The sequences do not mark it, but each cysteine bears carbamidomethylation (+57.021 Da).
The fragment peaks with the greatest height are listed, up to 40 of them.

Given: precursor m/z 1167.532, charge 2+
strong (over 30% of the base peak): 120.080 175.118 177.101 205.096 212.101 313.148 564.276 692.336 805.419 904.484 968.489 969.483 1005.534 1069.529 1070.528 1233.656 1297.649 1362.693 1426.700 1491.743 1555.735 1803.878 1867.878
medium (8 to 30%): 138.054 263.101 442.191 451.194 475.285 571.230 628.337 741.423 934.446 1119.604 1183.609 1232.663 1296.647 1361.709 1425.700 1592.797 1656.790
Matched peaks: 175.118 y(1) | 451.194 y(3) | 564.276 y(4) | 692.336 y(5) | 805.419 y(6) | 968.489 y(7) | 1069.529 y(8) | 1297.649 y(10) | 1426.700 y(11) | 1555.735 y(12) | 1656.790 y(13) | 1867.878 y(15) | 934.446 y(15) 2+ | 205.096 b(2) | 628.337 y(5)-CH4SO | 741.423 y(6)-CH4SO | 904.484 y(7)-CH4SO | 1005.534 y(8)-CH4SO | 1362.693 y(11)-CH4SO | 1803.878 y(15)-CH4SO | 177.101 a(2) | 212.101 internal PN | 263.101 internal FD | 313.148 internal PNT | 442.191 internal PNTE | 120.080 imm. F | 1070.528 y(8) M+1
Plausible peptides:
- GFFDPNTEEN(deam)LTYLQLM(ox)ER [possible]
Neutral mass: 2333.049 Da

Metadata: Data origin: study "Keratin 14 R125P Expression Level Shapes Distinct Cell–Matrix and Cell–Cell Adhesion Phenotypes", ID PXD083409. The sample originates from Homo sapiens. The study asks how the expression level of the dominant keratin 14 R125P mutation, which causes epidermolysis bullosa simplex, reshapes the adhesome and matrisome. Integrin adhesion complexes were isolated from isogenic human keratinocyte lines expressing defined ratios of wild-type and mutant K14 and quantified by label-free spectral-count proteomics. Recorded for this sample: material: integrin adhesion complexes from keratinocytes; time: 72 h culture; extract: DTBP-crosslinked integrin adhesion complex isolation, in-gel trypsin digestion. The digestion used trypsin. The spectra were recorded on Q Exactive HF.